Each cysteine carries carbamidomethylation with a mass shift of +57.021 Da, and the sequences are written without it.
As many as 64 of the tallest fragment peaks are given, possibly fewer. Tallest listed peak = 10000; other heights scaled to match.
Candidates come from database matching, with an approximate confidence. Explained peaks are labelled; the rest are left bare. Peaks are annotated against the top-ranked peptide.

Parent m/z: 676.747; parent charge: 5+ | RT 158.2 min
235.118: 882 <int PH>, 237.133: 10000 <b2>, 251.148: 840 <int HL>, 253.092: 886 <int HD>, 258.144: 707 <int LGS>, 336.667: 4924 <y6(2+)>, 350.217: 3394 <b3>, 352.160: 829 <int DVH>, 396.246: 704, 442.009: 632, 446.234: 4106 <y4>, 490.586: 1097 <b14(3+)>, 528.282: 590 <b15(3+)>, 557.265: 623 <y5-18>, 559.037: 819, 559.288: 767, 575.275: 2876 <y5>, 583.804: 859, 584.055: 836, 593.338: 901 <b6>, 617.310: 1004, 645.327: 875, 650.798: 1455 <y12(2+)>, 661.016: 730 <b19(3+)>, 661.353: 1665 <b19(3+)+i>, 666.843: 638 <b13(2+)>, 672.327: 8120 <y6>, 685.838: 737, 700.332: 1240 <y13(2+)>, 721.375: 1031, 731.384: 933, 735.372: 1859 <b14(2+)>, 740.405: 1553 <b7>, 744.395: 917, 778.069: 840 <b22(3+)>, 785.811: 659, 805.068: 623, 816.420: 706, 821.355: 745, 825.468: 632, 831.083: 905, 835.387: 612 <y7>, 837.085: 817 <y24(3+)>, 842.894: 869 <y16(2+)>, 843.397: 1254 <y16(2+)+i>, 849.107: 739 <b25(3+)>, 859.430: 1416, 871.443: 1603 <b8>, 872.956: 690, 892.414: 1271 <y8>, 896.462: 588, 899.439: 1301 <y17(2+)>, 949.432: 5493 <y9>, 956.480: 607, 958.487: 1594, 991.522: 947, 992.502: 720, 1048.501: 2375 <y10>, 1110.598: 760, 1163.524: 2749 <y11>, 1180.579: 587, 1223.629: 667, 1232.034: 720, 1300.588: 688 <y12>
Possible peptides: {"VHLGSVFMPHGLGHLLGIDVHDVGGYPEGVDR": 0.99}
Explained intensity: 75%
Bond coverage: 19 of 31
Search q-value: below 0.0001
Source protein: Xaa-Pro dipeptidase (PEPD, A0A671XC45)
Neutral mass: 3378.699 Da
Stretches of unproven order: V1-H2, G4-V6, P9-G13, G17-D19, G29-R32

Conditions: This sample is of Sparus aurata origin. Sample details: material: skin mucus; treatment: hypoxia. The digestion used trypsin. Mass spectrometer used: Q Exactive.